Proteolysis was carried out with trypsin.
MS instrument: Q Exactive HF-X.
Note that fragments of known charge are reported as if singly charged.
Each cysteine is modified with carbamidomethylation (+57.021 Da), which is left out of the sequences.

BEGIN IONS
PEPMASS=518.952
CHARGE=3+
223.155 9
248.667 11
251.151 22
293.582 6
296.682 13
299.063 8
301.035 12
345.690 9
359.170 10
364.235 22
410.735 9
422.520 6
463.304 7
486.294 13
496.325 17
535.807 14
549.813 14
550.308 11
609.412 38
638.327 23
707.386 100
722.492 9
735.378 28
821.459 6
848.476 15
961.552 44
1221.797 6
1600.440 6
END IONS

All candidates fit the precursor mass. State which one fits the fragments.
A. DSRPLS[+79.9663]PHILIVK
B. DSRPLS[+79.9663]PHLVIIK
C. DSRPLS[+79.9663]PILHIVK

C, namely DSRPLS[+79.9663]PILHIVK. b and y ions matched to peaks: 3 for A, 3 for B and 6 for C.

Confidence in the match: near certain
Matched peaks: 223.155 is int. LH-CO, 248.667 is y4^2, 251.151 is int. LH, 359.170 is b3, 364.235 is int. ILH, 463.304 is int. LHIV, 486.294 is prec-H3PO4^3, 496.325 is y4, 549.813 is b10-H3PO4^2, 550.308 is y9^2, 609.412 is y5, 638.327 is b6-H3PO4, 722.492 is y6, 735.378 is b7-H3PO4, 848.476 is b8-H3PO4, 961.552 is b9-H3PO4